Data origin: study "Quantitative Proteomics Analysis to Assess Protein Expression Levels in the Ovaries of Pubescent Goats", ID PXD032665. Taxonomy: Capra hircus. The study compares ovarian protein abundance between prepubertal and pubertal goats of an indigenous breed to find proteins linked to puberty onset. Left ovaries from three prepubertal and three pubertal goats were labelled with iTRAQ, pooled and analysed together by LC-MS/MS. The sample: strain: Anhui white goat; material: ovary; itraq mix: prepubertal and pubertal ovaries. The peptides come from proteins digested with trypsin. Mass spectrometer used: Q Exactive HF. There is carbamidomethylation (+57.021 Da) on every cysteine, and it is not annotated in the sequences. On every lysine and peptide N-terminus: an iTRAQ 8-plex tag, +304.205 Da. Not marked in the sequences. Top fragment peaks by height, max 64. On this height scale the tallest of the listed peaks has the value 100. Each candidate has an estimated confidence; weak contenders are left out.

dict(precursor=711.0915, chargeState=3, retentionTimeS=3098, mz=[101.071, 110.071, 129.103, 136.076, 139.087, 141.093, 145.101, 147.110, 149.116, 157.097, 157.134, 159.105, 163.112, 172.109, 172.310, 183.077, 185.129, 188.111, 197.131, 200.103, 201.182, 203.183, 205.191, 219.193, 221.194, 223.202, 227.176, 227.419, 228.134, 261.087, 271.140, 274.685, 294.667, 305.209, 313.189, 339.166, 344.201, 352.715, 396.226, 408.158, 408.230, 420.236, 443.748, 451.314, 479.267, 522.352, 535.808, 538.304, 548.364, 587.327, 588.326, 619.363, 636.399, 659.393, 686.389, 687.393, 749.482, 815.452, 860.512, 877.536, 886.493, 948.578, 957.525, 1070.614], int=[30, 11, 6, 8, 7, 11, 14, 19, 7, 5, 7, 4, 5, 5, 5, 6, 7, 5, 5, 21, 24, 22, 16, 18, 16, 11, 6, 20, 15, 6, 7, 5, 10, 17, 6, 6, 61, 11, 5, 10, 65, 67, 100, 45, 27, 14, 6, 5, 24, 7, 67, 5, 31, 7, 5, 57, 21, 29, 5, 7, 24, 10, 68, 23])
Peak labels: 451.314 y1 +K, 522.352 y2 +A, 636.399 y3 +N, 749.482 y4 +L, 877.536 y5 +Q, 948.578 y6 +A, 420.236 b1 +D, 588.326 b3 +PA, 687.393 b4 +V, 815.452 b5 +Q, 886.493 b6 +A, 957.525 b7 +A, 1070.614 b8 +I, 619.363 y3-NH3, 860.512 y5-NH3, 271.140 internal QAA, 101.071 imm Q, 305.209 cleaved tag
Peptide call: DPAVQAAILAQLNAK
How sure: 99%
Other candidates: none close
Molecular formula: C81[13C]14H163N25[15N]2O27 | Calculated mass: 2130.2622 Da | Mass error: -4.5 ppm | Intensity explained: 44% | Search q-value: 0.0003 | Observed mass: 2130.253 Da | Order not fixed by the main ion series: P2-A3